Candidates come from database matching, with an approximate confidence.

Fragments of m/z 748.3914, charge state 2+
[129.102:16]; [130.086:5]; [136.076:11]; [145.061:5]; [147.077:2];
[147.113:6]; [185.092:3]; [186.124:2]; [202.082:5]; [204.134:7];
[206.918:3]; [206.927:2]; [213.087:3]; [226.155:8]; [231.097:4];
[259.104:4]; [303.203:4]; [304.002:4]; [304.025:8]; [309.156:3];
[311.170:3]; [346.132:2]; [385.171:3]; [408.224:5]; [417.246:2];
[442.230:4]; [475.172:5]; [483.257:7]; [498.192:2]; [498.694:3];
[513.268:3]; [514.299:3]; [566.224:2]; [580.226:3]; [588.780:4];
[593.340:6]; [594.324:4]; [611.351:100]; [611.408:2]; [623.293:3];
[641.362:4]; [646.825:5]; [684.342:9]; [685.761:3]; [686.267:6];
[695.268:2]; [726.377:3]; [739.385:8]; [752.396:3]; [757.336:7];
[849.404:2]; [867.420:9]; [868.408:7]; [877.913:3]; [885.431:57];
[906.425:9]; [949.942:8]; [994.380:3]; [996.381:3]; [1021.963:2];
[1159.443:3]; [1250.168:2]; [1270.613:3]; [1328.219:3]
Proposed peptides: {"KPSEAKEDPPNVGK": "99%"}
PTMs: none; Formula: C64H106N18O23; Calculated monoisotopic mass: 1494.7678 Da; Precursor error: +0.3 ppm; Explained intensity: 69%; From protein: Histone H1.8 (H1-8, Q8IZA3); Location: 159-172; Stretches of unproven order: S3-E4
Peak identities: 129.102 y1-H2O, 130.086 y1-NH3, 147.113 y1, 185.092 int. PS, 186.124 y2-H2O, 204.134 y2, 213.087 int. DP, 226.155 b2, 303.203 y3, 309.156 int. PPN, 311.170 int. PNV, 385.171 int. PSEA, 408.224 int. PPNV, 417.246 y4, 442.230 b4, 483.257 y9-H2O++, 513.268 b5, 514.299 y5, 588.780 b11-NH3++, 594.324 y6-NH3, 611.351 y6, 641.362 b6, 646.825 b12++, 684.342 y13++, 726.377 y7, 739.385 precursor-H2O++, 752.396 b7-H2O, 867.420 b8-H2O, 868.408 b8-NH3, 885.431 b8

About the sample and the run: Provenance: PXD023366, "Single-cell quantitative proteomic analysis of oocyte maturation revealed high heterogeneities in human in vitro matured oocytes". Source species: Homo sapiens. Sample conditions: material: oocyte (single cell); time: germinal vesicle stage; treatment: none (immature). Digestion enzyme: trypsin. Note that the data were acquired on Q Exactive HF with HCD fragmentation.